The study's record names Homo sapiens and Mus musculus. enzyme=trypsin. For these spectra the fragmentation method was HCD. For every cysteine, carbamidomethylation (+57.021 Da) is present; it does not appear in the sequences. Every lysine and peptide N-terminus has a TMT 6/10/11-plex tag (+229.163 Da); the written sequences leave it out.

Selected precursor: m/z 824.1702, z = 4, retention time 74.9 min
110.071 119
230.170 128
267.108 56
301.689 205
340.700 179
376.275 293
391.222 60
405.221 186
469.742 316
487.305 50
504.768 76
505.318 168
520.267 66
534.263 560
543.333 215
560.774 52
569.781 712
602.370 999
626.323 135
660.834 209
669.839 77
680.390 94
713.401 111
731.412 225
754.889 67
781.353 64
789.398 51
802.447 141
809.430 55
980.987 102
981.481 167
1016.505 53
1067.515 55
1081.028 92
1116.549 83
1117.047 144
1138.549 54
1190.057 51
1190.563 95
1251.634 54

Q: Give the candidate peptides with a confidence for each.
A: ALEHEEEALSLGSVHEAEAM(ox)LAEPEK - 0.99

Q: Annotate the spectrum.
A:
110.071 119 Imm-H
230.170 128 cleaved tag
267.108 56 internal-EH
301.689 205 y_3^2+
340.700 179 b_4^2+
376.275 293 y_1
391.222 60 unassigned
405.221 186 b_5^2+
469.742 316 b_6^2+
487.305 50 y_2-H2O
504.768 76 unassigned
505.318 168 y_2
520.267 66 unassigned
534.263 560 b_7^2+
543.333 215 b_3
560.774 52 b_8-H2O^2+
569.781 712 b_8^2+
602.370 999 y_3
626.323 135 b_9^2+
660.834 209 b_10-H2O^2+
669.839 77 b_10^2+
680.390 94 b_4
713.401 111 y_4-H2O
731.412 225 y_4
754.889 67 b_12^2+
781.353 64 unassigned
789.398 51 b_13-H2O^2+
802.447 141 y_5
809.430 55 b_5
980.987 102 b_16^2+
981.481 167 b_16^2+ M+1
1016.505 53 b_17^2+
1067.515 55 b_7
1081.028 92 b_18^2+
1116.549 83 b_19^2+
1117.047 144 b_19^2+ M+1
1138.549 54 b_8
1190.057 51 b_20^2+
1190.563 95 b_20^2+ M+1
1251.634 54 b_9

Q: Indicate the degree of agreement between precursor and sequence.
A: Expected m/z 824.1707; deviation -0.7 ppm.

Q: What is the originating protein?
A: GPI-anchor transamidase component PIGS (Pigs, Q6PD26, Mus musculus), residues 111 to 136.

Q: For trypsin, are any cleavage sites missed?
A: None present.

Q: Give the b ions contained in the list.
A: b3, b4, b5, b6, b7, b8, b9, b10, b12, b16, b17, b18, b19 and b20.